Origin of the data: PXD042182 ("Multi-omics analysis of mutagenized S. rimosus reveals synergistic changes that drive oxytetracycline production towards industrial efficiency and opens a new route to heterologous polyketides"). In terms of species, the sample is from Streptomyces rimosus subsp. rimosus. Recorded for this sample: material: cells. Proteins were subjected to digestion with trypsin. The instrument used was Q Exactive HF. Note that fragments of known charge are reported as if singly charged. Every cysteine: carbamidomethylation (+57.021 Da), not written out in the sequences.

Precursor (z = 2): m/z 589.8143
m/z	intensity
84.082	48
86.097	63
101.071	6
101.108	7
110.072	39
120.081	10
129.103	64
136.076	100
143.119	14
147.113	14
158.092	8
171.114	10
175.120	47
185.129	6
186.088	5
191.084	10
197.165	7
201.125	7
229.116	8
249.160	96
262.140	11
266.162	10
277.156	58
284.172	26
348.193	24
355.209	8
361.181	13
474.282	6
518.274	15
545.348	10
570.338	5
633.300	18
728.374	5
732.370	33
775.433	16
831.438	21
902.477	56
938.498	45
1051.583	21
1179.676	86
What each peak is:
y1+ +K: 147.11
y2+ +H: 284.17
y3+ +A: 355.21
y4+ +Y: 518.27
y5+ +D: 633.30
y6+ +V: 732.37
y7+ +V: 831.44
y8+ +A: 902.48
b2+ +YL: 277.16
b3+ +A: 348.19
y1-H2O+: 129.10
y2-H2O+: 266.16
a2+: 249.16
int. AV-CO: 143.12
int. AV: 171.11
int. LA: 185.13
Imm-K-NH3: 84.08
Imm-L/I: 86.10
Imm-K: 101.11
Imm-H: 110.07
Imm-Y: 136.08
Ranking:
  YLAVVDYAHK, probability 99%
PTMs: none; Molecular formula: C56H83N13O15; Error: +0.8 ppm; Explained intensity: 69%; Protein: UDP-N-acetylmuramoyl-L-alanyl-D-glutamate--2,6-diaminopimelate ligase (murE, A0ABY3ZAI1); Position in protein: 413-422; Taxon: Streptomyces rimosus; Measured neutral mass: 1177.614 Da